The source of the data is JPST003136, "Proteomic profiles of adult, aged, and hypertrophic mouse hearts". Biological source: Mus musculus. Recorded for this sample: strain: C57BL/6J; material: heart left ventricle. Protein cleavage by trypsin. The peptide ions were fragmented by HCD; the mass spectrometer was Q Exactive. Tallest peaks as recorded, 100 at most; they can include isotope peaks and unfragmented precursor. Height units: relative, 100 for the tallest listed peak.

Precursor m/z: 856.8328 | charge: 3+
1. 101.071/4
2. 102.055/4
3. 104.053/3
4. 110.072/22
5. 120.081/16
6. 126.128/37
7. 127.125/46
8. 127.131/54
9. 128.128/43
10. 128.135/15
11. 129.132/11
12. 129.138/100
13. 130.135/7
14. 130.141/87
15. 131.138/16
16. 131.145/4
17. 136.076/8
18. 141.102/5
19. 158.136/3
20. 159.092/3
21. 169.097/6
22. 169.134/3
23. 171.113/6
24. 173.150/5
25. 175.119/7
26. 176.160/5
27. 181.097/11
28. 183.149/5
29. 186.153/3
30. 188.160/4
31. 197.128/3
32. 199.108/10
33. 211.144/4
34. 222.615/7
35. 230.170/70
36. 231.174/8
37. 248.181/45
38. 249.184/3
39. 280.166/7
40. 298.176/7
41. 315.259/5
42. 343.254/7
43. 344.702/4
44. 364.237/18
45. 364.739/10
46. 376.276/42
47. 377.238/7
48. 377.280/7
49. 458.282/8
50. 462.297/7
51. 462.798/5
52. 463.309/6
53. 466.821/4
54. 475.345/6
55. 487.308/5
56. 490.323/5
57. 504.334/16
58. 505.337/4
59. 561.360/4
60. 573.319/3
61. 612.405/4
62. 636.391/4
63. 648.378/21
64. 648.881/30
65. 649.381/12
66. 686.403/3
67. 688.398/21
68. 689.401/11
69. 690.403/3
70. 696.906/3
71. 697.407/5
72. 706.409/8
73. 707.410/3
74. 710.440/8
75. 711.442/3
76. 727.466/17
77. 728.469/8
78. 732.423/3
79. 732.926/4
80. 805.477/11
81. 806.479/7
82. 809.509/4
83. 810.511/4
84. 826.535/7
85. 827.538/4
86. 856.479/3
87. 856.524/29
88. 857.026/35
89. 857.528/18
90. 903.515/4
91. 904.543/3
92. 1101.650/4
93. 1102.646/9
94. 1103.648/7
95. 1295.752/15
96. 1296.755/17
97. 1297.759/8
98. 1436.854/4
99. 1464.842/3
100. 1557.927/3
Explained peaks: none
Assignment: unidentified
Neutral mass: 2567.477 Da